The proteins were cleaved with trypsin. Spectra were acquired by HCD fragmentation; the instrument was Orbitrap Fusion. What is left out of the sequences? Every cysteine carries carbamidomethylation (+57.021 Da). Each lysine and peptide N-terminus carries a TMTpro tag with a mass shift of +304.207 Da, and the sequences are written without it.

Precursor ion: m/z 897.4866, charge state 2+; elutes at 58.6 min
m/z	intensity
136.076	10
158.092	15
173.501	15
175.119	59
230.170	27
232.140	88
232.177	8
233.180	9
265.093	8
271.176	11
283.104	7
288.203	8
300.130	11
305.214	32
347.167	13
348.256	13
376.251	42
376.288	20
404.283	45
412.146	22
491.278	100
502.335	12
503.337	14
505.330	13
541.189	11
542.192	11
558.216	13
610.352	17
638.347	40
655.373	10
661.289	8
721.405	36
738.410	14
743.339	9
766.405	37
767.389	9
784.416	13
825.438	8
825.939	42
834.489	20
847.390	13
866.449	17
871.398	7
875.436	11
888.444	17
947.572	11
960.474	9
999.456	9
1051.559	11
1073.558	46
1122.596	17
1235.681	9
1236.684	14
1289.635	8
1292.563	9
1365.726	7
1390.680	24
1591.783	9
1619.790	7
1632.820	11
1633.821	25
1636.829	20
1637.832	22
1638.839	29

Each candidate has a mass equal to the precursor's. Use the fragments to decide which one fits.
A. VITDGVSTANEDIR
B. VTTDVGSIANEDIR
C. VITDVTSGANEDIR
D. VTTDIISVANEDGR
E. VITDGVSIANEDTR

D: VTTDIISVANEDGR. For the b and y ions, the match counts are 4 for A, 8 for B, 4 for C, 14 for D and 3 for E.

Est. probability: 90%
Explained peaks: 158.092 [y1-NH3], 175.119 [y1], 232.140 [y2], 305.214 [whole tag], 347.167 [y3], 376.288 [a1], 404.283 [b1], 505.330 [b2], 661.289 [y6], 721.405 [b4], 743.339 [y7-NH3], 834.489 [b5], 847.390 [y8], 947.572 [b6], 960.474 [y9], 1073.558 [y10], 1289.635 [y12], 1390.680 [y13]